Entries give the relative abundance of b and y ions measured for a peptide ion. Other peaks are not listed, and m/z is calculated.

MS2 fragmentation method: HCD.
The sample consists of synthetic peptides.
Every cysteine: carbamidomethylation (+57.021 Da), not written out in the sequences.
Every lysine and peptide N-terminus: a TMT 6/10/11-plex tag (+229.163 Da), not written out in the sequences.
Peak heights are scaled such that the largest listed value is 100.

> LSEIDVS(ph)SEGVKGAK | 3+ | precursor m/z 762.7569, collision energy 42
343.2543	82	b1
376.2757	59	y1
430.2863	39	b2
431.2997	32	y4(2+)
447.3128	17	y2
480.8340	9	y5(2+)
504.3343	70	y3
509.3447	56	y6(2+)
559.3289	92	b3
573.8660	8	y7(2+)
617.3820	21	y8(2+)
672.4130	27	b4
787.4399	100	b5
861.5922	22	y4
886.5083	6	b6

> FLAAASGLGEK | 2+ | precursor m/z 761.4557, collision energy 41
376.2757	46	y1
377.2386	100	b1
490.3227	72	b2
505.3183	13	y2
561.3598	80	b3
562.3398	51	y3
632.3969	53	b4
675.4238	17	y4
703.4340	32	b5
732.4453	26	y5
790.4661	13	b6
819.4774	34	y6
847.4875	18	b7
890.5145	23	y7
960.5716	9	b8
961.5516	26	y8
1017.5930	6	b9
1032.5887	23	y9
1145.6727	15	y10
1146.6356	9	b10

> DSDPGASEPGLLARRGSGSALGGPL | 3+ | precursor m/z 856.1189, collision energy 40
229.1547	49	y2
286.1761	7	y3
343.1976	3	y4
345.1971	20	b1
432.2292	8	b2
456.2816	1	y5
547.2561	100	b3
644.3089	2	b4
656.3782	2	y14(2+)
701.3303	10	b5
772.3675	7	b6
789.9573	36	y17(2+)
854.4786	2	y18(2+)
859.3995	6	b7
876.4655	1	b15(2+)
897.9947	2	y19(2+)
933.5132	1	y20(2+)
962.0240	1	y21(2+)
971.5269	2	y11
988.4421	11	b8
1010.5504	56	y22(2+)
1111.5798	3	y24(2+)
1112.5796	1	b21(2+)
1142.5164	2	b10